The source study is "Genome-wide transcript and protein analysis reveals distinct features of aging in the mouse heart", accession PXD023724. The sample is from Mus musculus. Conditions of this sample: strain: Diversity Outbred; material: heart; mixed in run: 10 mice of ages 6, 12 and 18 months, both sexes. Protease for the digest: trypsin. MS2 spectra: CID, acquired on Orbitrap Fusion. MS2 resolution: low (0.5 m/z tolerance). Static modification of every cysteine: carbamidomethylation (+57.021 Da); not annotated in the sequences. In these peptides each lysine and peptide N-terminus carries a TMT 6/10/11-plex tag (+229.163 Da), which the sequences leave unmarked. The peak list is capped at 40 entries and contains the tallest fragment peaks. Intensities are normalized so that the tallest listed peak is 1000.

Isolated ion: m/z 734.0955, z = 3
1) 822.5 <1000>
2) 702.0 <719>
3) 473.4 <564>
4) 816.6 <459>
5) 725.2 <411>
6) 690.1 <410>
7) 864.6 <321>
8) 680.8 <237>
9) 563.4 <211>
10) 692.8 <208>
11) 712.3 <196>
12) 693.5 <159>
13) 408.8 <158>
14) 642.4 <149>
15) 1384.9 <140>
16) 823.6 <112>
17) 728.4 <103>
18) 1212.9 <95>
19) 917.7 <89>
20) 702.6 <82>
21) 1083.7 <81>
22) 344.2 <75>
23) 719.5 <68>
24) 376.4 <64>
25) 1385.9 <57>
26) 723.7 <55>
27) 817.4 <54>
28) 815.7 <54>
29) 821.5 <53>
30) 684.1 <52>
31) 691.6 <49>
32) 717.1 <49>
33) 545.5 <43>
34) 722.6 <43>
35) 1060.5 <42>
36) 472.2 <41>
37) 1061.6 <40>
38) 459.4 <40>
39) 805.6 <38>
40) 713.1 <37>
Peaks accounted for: 376.4 y1 | 473.4 y2 | 719.5 y4 | 816.6 y5 | 408.8 y5^2 | 917.7 y6 | 459.4 y6^2 | 690.1 y11^2 | 822.5 b6 | 1212.9 b10 | 642.4 b11^2 | 1384.9 b12 | 692.8 b12^2 | 864.6 b15^2 | 702.6 y4-NH3 | 684.1 b12-H2O^2 | 728.4 parent-H2O^3 | 817.4 y5 13C | 823.6 b6 13C | 1385.9 b12 13C
ID: VSSGYVPPPVATPFVPK
Match confidence: high
Molecular formula: C100[13C]8H168N20[15N]2O26
Theoretical neutral mass: 2199.2709 Da
Error: -2.8 ppm
Bond coverage: 7 of 16
From protein: Zyxin (Zyx, Q62523)
Protein positions: 169-185
Protein's organism: Mus musculus
Measured neutral mass: 2199.265 Da
Order not fixed by the main ion series: V1-V6, P7-V10, F14-V15